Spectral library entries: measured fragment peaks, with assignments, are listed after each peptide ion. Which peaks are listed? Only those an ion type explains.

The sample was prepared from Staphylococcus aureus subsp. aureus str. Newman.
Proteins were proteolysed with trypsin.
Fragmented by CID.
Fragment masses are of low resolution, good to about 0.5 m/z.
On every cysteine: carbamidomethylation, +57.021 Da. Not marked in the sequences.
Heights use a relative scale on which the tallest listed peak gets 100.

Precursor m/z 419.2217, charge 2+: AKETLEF
120.12	4	imm F
166.05	34	y1
200.12	5	b2
277.06	14	y2-H2O
295.11	7	y2
329.19	3	b3
336.67	7	b6²⁺
408.25	6	y3
410.27	19	parent-H2O²⁺
430.28	6	b4
509.38	2	y4
525.35	3	b5-H2O
543.33	21	b5
638.33	12	y5
654.38	7	b6-H2O
672.39	100	b6
How sure: very strong, 99%

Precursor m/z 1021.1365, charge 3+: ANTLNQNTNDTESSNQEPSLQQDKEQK
601.05	78	y10²⁺
786.46	7	y13²⁺
829.95	9	y14²⁺
873.71	21	y15²⁺
888.49	32	y23³⁺
903.61	7	y7
938.21	8	y16²⁺
959.85	45	y25³⁺
988.82	19	y17²⁺
1046.07	20	y18²⁺
1103.48	23	y9
1153.74	21	y20²⁺
1210.95	100	y21²⁺
1274.96	46	y22²⁺
1331.75	94	y23²⁺
1388.60	33	y24²⁺
1458.62	11	b26²⁺
1862.03	15	b17
How sure: very strong, 99%